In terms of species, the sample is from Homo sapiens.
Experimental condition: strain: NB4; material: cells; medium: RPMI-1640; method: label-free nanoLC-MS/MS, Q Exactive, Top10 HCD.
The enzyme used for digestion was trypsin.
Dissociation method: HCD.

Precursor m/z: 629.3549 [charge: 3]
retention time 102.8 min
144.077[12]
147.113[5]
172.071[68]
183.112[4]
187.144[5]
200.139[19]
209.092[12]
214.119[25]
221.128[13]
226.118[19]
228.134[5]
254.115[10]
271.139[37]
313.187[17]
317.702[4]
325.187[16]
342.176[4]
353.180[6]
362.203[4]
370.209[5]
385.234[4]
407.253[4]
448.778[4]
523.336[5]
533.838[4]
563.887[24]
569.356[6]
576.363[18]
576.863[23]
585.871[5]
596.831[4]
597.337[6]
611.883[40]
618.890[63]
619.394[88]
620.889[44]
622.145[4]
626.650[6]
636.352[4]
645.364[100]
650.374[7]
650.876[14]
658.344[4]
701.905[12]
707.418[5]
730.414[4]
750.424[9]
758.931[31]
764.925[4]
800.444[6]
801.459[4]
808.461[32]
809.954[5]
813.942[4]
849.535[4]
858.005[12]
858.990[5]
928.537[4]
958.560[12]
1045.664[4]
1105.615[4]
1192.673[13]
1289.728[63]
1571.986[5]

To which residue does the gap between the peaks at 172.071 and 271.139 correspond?
gap=99.068; residue=valine (V); residue mass=99.068

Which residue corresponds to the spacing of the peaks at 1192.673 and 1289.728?
Measured gap 97.055 versus residue mass 97.053: a match to proline (P).

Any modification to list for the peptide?
Yep: carbamylation on the N-terminus.

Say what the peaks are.
645.364 -> y11++ | 172.071 -> b1+ | 1289.728 -> y11+ | 271.139 -> b2+ | 808.461 -> y14++ | 758.931 -> y13++ | 214.119 -> int(VN) | 200.139 -> int(NI-CO) | 313.187 -> int(VVN) | 325.187 -> int(NIP) | 1192.673 -> y10+ | 144.077 -> a1+ | 701.905 -> y12++ | 858.005 -> y15++ | 958.560 -> y8+ | 254.115 -> b2-NH3+ | 750.424 -> y13-NH3++ | 353.180 -> b3-NH3+ | 597.337 -> b5+ | 147.113 -> y1+ | 228.134 -> int(NI) | 370.209 -> b3+ | 596.831 -> y10++ | 362.203 -> y3+ | 636.352 -> y11-H2O++

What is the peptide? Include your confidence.
[+43.0058]-QVVNIPSFIVRLDSQK 99%

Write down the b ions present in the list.
b1, b2, b3 and b5.

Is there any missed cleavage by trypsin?
Yes, 1: after R11.

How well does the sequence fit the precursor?
The theoretical m/z is 629.3547, which gives an error of +0.4 ppm.